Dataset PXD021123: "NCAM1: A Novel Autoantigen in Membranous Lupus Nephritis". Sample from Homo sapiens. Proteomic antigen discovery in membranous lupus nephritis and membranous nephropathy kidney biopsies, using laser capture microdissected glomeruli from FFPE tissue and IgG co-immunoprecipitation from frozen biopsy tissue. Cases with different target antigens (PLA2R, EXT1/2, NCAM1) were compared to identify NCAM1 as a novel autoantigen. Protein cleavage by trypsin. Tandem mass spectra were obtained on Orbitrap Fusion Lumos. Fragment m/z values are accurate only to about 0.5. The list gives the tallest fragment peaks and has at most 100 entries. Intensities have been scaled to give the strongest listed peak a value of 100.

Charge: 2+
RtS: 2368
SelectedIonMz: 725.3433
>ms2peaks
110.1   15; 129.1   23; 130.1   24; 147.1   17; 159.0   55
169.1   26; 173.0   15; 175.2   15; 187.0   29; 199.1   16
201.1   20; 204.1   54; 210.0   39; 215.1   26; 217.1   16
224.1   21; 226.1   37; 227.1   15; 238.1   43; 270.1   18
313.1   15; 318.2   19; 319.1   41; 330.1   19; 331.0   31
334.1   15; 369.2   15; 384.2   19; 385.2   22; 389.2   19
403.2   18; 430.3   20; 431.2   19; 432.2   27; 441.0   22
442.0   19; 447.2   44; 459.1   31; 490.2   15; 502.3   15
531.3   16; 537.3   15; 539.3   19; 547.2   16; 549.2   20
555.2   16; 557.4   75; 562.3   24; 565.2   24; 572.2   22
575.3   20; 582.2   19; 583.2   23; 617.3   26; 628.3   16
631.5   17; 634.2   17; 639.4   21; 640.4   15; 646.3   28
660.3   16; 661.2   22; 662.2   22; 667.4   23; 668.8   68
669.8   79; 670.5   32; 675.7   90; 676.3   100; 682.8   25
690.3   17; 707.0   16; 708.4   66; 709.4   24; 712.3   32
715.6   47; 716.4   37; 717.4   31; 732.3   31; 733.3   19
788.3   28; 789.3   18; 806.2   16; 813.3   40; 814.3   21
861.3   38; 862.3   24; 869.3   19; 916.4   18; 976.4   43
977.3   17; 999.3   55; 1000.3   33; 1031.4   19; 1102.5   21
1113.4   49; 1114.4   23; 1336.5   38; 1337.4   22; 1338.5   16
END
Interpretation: no confident match
Precursor neutral mass: 1448.672 Da